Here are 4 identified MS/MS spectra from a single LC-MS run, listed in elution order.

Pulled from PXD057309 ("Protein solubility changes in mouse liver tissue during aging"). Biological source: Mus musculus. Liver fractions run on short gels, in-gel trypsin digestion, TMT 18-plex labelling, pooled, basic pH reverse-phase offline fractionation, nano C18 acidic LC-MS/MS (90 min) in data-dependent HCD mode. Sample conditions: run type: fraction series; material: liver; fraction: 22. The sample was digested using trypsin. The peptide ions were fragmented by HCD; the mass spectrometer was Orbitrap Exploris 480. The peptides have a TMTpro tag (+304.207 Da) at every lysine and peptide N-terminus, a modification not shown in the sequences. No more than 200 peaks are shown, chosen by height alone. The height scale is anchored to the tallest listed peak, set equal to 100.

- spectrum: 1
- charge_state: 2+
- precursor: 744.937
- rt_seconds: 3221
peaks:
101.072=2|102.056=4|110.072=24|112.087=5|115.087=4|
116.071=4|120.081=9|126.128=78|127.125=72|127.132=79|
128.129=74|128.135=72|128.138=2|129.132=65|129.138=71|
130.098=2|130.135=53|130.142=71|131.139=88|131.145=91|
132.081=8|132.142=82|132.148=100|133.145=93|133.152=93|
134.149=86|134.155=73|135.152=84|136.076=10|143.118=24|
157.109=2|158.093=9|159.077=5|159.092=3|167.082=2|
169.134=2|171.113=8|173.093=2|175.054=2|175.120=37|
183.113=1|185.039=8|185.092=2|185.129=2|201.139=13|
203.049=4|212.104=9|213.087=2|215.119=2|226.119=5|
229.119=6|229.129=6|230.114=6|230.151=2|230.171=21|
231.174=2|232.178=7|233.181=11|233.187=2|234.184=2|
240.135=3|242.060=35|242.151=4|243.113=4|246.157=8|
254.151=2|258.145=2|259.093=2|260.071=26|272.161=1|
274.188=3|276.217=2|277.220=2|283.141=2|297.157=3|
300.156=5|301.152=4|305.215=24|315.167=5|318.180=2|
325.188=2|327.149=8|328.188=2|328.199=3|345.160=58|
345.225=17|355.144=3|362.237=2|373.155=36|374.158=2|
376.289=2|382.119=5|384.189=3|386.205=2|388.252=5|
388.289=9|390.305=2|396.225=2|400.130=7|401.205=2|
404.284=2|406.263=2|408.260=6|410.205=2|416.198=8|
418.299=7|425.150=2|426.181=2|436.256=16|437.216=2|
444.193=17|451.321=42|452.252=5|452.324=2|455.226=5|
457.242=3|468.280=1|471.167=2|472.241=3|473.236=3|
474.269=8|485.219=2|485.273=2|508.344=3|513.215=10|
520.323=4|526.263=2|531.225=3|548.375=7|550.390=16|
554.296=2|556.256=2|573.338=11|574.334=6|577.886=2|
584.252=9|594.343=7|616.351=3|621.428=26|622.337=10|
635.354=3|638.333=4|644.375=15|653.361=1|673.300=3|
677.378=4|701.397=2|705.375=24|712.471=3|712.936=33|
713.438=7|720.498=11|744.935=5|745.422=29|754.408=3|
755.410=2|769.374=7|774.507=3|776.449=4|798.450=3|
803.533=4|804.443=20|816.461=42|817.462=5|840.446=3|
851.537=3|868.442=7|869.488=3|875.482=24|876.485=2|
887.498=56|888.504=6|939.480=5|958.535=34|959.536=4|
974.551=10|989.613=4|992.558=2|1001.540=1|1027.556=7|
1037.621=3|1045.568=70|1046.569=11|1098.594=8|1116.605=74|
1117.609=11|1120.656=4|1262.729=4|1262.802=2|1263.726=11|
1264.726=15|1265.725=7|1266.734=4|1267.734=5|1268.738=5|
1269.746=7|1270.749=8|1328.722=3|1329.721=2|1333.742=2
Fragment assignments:
mz,ion
451.32,y(1) +K
550.39,y(2) +V
621.43,y(3) +A
720.50,y(4) +V
436.26,b(1) +M
622.34,b(2) +W
769.37,b(3) +M(ox)
868.44,b(4) +V
939.48,b(5) +A
803.53,y(5)-CH4SO
989.61,y(6)-CH4SO
705.38,b(3)-CH4SO
804.44,b(4)-CH4SO
875.48,b(5)-CH4SO
974.55,b(6)-CH4SO
408.26,a(1)
594.34,a(2)
840.45,a(4)
712.94,prec-CH4SO++
744.94,prec++
159.09,W immonium
305.22,whole tag
126.13,reporter ion
127.13,reporter ion
127.13,reporter ion
128.13,reporter ion
128.14,reporter ion
128.14,reporter ion
129.13,reporter ion
129.14,reporter ion
130.14,reporter ion
130.14,reporter ion
131.14,reporter ion
131.15,reporter ion
132.14,reporter ion
132.15,reporter ion
133.15,reporter ion
133.15,reporter ion
134.15,reporter ion
134.16,reporter ion
135.15,reporter ion
452.32,y(1) isotope
713.44,prec-CH4SO++ isotope
876.49,b(5)-CH4SO isotope
Rank 1: MWM(ox)VAVK
Assignment confidence: strong, 85%
Other contenders: M(ox)WMVAVK, very weak, 5%
Too few site-determining ions to place the modification firmly.
Bond coverage: 6 of 6
Protein: Acyl-CoA-binding domain-containing protein 5 (Acbd5, Q5XG73)
Residues: 343-349

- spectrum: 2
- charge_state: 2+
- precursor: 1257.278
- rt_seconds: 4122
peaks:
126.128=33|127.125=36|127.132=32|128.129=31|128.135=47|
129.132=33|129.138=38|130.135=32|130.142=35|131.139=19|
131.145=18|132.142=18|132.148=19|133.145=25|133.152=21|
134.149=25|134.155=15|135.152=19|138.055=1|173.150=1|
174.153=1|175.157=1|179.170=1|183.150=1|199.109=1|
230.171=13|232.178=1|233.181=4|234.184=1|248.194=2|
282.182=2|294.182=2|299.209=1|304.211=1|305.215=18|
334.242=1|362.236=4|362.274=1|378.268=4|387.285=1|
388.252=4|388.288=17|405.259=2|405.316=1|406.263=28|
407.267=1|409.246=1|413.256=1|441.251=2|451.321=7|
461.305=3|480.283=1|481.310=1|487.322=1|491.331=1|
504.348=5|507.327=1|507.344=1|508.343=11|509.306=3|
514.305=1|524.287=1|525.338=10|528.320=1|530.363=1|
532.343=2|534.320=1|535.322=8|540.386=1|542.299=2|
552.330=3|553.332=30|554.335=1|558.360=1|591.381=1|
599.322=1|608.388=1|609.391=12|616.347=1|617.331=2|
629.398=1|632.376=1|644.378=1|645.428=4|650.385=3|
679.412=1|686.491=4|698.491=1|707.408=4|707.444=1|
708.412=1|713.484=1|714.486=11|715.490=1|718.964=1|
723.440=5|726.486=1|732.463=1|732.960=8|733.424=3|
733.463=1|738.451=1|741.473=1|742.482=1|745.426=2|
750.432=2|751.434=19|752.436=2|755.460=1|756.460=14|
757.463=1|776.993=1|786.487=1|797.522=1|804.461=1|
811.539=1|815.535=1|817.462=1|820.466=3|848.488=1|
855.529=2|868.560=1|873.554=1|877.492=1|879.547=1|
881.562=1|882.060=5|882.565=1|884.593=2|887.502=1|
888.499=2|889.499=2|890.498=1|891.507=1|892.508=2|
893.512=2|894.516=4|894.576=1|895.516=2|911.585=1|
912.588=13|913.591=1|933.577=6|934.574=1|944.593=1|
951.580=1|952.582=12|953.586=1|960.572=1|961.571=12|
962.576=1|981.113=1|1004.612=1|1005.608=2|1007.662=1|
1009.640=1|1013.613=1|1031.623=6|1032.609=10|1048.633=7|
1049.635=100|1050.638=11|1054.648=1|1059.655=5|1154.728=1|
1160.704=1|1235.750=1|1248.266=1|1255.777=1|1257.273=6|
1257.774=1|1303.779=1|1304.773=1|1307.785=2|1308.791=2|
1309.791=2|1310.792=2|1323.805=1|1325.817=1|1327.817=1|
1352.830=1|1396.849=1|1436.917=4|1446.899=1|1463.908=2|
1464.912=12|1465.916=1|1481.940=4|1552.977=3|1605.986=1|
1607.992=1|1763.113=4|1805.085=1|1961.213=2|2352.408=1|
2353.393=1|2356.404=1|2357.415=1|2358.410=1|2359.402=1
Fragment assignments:
mz,ion
451.32,y(1) +K
508.34,y(2) +G
609.39,y(3) +T
756.46,y(4) +F
855.53,y(5) +V
952.58,y(6) +P
1049.64,y(7) +P
1481.94,y(8) +K
741.47,y(8)++
1552.98,y(9) +A
776.99,y(9)++
1763.11,y(11) +PI
882.06,y(11)++
1961.21,y(13) +PT
981.11,y(13)++
1054.65,y(14)++ +F
406.26,b(1) +T
553.33,b(2) +F
650.39,b(3) +P
751.43,b(4) +T
848.49,b(5) +P
961.57,b(6) +I
1032.61,b(7) +A
1464.91,b(8) +K
732.96,b(8)++
879.55,b(11)++ +PPV
591.38,y(3)-H2O
738.45,y(4)-H2O
1031.62,y(7)-H2O
732.46,y(8)-H2O++
873.55,y(11)-NH3++
535.32,b(2)-H2O
632.38,b(3)-H2O
733.42,b(4)-H2O
1446.90,b(8)-H2O
378.27,a(1)
525.34,a(2)
723.44,a(4)
933.58,a(6)
1004.61,a(7)
1436.92,a(8)
1248.27,prec-H2O++
1257.27,prec++
199.11,int(PT)
282.18,int(PIA)
294.18,int(PPV)
409.25,int(PTPI)
441.25,int(PPVF)
480.28,int(PTPIA)
504.35,int(AK)
530.36,int(KP)
542.30,int(PPVFT)
599.32,int(PPVFTG)
714.49,int(PIAK)
726.49,int(KPPV)
811.54,int(PIAKP)
912.59,int(PTPIAK)
305.22,whole tag
126.13,reporter ion
127.13,reporter ion
127.13,reporter ion
128.13,reporter ion
128.14,reporter ion
129.13,reporter ion
129.14,reporter ion
130.14,reporter ion
130.14,reporter ion
131.14,reporter ion
131.15,reporter ion
132.14,reporter ion
132.15,reporter ion
133.15,reporter ion
133.15,reporter ion
134.15,reporter ion
134.16,reporter ion
135.15,reporter ion
407.27,b(1) isotope
554.34,b(2) isotope
715.49,int(PIAK) isotope
733.46,b(8)++ isotope
752.44,b(4) isotope
757.46,y(4) isotope
882.57,y(11)++ isotope
913.59,int(PTPIAK) isotope
934.57,a(6) isotope
953.59,y(6) isotope
962.58,b(6) isotope
1050.64,y(7) isotope
1257.77,prec++ isotope
1465.92,b(8) isotope
Rank 1: TFPTPIAKPPVFTGK
Assignment confidence: very strong, 99%
Other contenders: none found
Bond coverage: 14 of 14
Protein: Lipoamide acyltransferase component of branched-chain alpha-keto acid dehydrogenase complex, mitochondrial (Dbt, P53395)
Residues: 236-250

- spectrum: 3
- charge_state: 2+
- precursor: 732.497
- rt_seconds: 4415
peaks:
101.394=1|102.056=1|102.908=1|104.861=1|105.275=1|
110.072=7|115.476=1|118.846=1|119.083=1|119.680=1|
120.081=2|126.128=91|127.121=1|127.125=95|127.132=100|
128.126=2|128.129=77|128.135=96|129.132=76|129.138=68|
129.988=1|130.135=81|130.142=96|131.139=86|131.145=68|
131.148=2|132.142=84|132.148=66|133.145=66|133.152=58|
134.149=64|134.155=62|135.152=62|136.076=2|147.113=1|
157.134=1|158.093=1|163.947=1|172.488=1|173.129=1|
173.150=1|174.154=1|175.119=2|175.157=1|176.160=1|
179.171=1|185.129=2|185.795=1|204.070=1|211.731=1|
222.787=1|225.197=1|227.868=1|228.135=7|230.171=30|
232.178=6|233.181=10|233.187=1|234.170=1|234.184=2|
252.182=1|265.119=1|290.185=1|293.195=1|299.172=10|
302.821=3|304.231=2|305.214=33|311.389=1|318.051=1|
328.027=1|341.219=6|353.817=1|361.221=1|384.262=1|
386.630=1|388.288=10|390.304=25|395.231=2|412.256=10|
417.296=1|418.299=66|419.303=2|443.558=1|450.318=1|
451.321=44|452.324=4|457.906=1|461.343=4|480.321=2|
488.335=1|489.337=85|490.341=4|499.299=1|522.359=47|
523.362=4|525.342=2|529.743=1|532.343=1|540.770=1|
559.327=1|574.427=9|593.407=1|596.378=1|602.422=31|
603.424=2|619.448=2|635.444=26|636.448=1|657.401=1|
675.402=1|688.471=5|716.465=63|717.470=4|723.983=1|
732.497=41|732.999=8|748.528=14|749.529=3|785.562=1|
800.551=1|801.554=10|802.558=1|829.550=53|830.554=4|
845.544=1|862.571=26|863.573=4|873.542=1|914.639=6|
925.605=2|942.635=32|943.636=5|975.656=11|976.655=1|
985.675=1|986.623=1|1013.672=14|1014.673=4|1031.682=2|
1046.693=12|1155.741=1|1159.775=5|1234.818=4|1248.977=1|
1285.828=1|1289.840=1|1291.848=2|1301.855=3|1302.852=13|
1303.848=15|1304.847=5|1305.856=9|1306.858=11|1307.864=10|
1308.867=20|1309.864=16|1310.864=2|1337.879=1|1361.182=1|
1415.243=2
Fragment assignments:
mz,ion
451.32,y(1) +K
522.36,y(2) +A
635.44,y(3) +L
748.53,y(4) +L
862.57,y(5) +N
975.66,y(6) +I
488.34,y(6)++
1046.69,y(7) +A
418.30,b(1) +L
489.34,b(2) +A
602.42,b(3) +I
716.47,b(4) +N
829.55,b(5) +L
942.64,b(6) +L
1013.67,b(7) +A
845.54,y(5)-NH3
925.61,b(6)-NH3
390.30,a(1)
461.34,a(2)
574.43,a(3)
688.47,a(4)
801.55,a(5)
914.64,a(6)
985.68,a(7)
723.98,prec-NH3++
732.50,prec++
157.13,int(AI-CO)
185.13,int(AI)
228.14,int(IN)
299.17,int(AIN)
341.22,int(INL)
412.26,int(AINL)
305.21,whole tag
126.13,reporter ion
127.12,reporter ion
127.13,reporter ion
127.13,reporter ion
128.13,reporter ion
128.13,reporter ion
128.14,reporter ion
129.13,reporter ion
129.14,reporter ion
130.14,reporter ion
130.14,reporter ion
131.14,reporter ion
131.15,reporter ion
131.15,reporter ion
132.14,reporter ion
132.15,reporter ion
133.15,reporter ion
133.15,reporter ion
134.15,reporter ion
134.16,reporter ion
135.15,reporter ion
419.30,b(1) isotope
452.32,y(1) isotope
490.34,b(2) isotope
523.36,y(2) isotope
603.42,b(3) isotope
636.45,y(3) isotope
717.47,b(4) isotope
733.00,prec++ isotope
749.53,y(4) isotope
802.56,a(5) isotope
830.55,b(5) isotope
863.57,y(5) isotope
943.64,b(6) isotope
976.66,y(6) isotope
1014.67,b(7) isotope
Rank 1: LAINLLAK
Assignment confidence: very strong, 99%
Other contenders: none found
Bond coverage: 7 of 7
Protein: Epidermal growth factor receptor kinase substrate 8-like protein 2 (Eps8l2, Q99K30)
Residues: 326-333

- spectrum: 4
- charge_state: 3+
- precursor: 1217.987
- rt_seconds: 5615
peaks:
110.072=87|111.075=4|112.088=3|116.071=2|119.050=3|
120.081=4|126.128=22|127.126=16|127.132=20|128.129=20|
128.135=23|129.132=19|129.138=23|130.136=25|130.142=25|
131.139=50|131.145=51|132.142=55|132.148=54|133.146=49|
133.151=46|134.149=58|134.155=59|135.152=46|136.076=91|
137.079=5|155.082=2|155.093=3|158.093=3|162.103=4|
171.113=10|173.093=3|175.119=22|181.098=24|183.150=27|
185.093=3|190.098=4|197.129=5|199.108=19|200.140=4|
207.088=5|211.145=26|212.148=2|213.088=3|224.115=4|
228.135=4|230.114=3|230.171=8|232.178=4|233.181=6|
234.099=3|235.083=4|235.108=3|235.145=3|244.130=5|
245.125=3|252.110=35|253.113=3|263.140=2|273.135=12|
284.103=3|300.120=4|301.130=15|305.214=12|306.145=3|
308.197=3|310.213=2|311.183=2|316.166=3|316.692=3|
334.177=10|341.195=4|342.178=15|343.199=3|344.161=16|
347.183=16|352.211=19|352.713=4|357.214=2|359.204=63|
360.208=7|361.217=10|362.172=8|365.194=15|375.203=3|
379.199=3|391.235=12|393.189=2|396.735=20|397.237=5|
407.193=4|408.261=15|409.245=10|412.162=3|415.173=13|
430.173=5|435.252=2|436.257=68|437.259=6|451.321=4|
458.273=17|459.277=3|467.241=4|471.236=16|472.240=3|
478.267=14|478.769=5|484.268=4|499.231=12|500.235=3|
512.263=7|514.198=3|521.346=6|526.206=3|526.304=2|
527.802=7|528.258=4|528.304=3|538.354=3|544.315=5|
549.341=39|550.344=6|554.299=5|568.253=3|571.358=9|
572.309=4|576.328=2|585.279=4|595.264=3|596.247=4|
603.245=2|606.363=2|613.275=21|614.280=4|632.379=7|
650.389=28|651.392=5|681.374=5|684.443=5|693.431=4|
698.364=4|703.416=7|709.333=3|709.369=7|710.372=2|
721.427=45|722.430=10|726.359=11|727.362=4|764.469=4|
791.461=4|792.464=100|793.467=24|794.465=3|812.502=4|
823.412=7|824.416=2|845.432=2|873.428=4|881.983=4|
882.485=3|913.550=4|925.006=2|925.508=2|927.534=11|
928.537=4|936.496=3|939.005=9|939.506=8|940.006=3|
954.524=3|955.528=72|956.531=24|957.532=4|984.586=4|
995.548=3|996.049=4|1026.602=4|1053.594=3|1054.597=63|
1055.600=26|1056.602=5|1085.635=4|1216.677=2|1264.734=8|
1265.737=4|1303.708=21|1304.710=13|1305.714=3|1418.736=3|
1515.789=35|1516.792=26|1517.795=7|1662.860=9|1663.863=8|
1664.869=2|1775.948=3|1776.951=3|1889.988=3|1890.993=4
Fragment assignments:
mz,ion
175.12,y(1) +R
359.20,y(3) +PS
458.27,y(4) +V
571.36,y(5) +L
684.44,y(6) +L
812.50,y(7) +Q
913.55,y(8) +T
984.59,y(9) +A
1085.64,y(10) +T
1303.71,y(12) +SM
1418.74,y(13) +D
1515.79,y(14) +P
1662.86,y(15) +F
1775.95,y(16) +L
1889.99,y(17) +N
436.26,b(1) +M
549.34,b(2) +I
650.39,b(3) +T
721.43,b(4) +A
792.46,b(5) +A
955.53,b(6) +Y
1054.60,b(7) +V
1264.73,b(9) +PL
881.98,b(13)++
939.01,b(14)++ +N
995.55,b(15)++ +L
158.09,y(1)-NH3
245.13,y(2)-NH3
341.20,y(3)-H2O
342.18,y(3)-NH3
823.41,y(15)-NH3++
936.50,y(17)-H2O++
632.38,b(3)-H2O
703.42,b(4)-H2O
408.26,a(1)
521.35,a(2)
693.43,a(4)
764.47,a(5)
927.53,a(6)
1026.60,a(7)
155.08,int(TA-H2O)
171.11,int(PT-CO)
173.09,int(TA)
181.10,int(PT-H2O)
183.15,int(PL-CO)
185.09,int(PS)
197.13,int(VP)
199.11,int(PT)
200.14,int(NL-CO)
211.15,int(PL)
213.09,int(PD)
224.12,int(HN-CO)
228.14,int(NL)
230.11,int(TQ)
235.11,int(AY)
235.15,int(YV-CO)
244.13,int(TAA)
252.11,int(HN)
263.14,int(YV)
273.14,int(YH-CO)
300.12,int(PDS)
301.13,int(YH)
306.15,int(AAY)
308.20,int(PLP)
310.21,int(VPL)
334.18,int(AYV)
343.20,int(TQL)
344.16,int(PTY-H2O)
357.21,int(ITAA)
362.17,int(PTY)
365.19,int(HNL)
375.20,int(NLF)
407.19,int(TAAY)
409.25,int(PLPT)
415.17,int(YHN)
499.23,int(PTYH)
512.26,int(HNLF)
528.26,int(YHNL)
572.31,int(PLPTY)
603.25,int(PDSMTA)
613.28,int(PTYHN)
709.37,int(PLPTYH)
726.36,int(PTYHNL)
110.07,H immonium
112.09,R-NH3 immonium
120.08,F immonium
136.08,Y immonium
305.21,whole tag
126.13,reporter ion
127.13,reporter ion
127.13,reporter ion
128.13,reporter ion
128.14,reporter ion
129.13,reporter ion
129.14,reporter ion
130.14,reporter ion
130.14,reporter ion
131.14,reporter ion
131.15,reporter ion
132.14,reporter ion
132.15,reporter ion
133.15,reporter ion
133.15,reporter ion
134.15,reporter ion
134.16,reporter ion
135.15,reporter ion
111.08,H immonium isotope
137.08,Y immonium isotope
212.15,int(PL) isotope
253.11,int(HN) isotope
360.21,y(3) isotope
437.26,b(1) isotope
459.28,y(4) isotope
500.24,int(PTYH) isotope
550.34,b(2) isotope
614.28,int(PTYHN) isotope
651.39,b(3) isotope
710.37,int(PLPTYH) isotope
722.43,b(4) isotope
727.36,int(PTYHNL) isotope
793.47,b(5) isotope
794.47,b(5) 2nd isotope
882.49,b(13)++ isotope
928.54,a(6) isotope
939.51,b(14)++ isotope
940.01,b(14)++ 2nd isotope
956.53,b(6) isotope
957.53,b(6) 2nd isotope
996.05,b(15)++ isotope
1055.60,b(7) isotope
1056.60,b(7) 2nd isotope
1265.74,b(9) isotope
1304.71,y(12) isotope
1305.71,y(12) 2nd isotope
1516.79,y(14) isotope
1517.80,y(14) 2nd isotope
1663.86,y(15) isotope
1664.87,y(15) 2nd isotope
1776.95,y(16) isotope
1890.99,y(17) isotope
Rank 1: MITAAYVPLPTYHNLFPDSMTATQLLVPSR
Assignment confidence: very strong, 99%
Other contenders: none found
Bond coverage: 23 of 29
Protein: RNA-binding protein 39 (Rbm39, Q8VH51)
Residues: 500-529